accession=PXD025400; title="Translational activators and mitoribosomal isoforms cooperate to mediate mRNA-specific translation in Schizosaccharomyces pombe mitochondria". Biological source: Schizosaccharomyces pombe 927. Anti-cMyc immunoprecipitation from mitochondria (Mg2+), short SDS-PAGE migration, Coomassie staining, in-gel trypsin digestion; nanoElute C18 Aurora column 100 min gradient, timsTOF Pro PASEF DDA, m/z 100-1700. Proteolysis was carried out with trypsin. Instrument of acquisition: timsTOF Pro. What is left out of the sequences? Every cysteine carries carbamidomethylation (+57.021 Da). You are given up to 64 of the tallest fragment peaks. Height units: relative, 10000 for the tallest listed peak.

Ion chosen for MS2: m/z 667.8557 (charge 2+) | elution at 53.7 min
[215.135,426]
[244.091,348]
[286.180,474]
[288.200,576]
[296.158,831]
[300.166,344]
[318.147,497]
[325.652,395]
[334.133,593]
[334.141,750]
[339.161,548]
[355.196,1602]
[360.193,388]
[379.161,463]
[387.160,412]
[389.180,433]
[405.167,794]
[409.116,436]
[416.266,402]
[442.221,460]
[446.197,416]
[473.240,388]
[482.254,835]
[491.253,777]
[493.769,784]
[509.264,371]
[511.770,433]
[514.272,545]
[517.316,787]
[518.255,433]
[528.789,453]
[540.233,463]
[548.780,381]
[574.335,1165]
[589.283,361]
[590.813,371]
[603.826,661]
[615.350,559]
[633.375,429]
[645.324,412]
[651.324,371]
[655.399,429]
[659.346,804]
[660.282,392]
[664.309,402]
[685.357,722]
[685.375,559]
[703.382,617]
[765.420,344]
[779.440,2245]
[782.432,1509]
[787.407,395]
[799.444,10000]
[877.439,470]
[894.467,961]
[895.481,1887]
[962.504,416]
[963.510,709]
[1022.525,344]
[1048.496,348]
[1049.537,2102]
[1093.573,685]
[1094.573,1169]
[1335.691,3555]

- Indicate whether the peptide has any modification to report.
  Modifications to report: none.

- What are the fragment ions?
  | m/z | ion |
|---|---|
| 286.180 | b3 |
| 288.200 | y2 |
| 355.196 | b4-H2O |
| 416.266 | y3 |
| 473.240 | y8-NH3(2+) |
| 517.316 | y4 |
| 518.255 | b5-H2O |
| 574.335 | y5 |
| 659.346 | p-NH3(2+) |
| 685.357 | y6-NH3 |
| 799.444 | y7 |
| 962.504 | y8 |
| 1049.537 | y9 |

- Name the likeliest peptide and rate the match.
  {"TALSYPQGTQIR": "99%"}

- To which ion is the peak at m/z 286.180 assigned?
  That peak, m/z 286.180, is b3: the first 3 residues (TAL), charge 1+.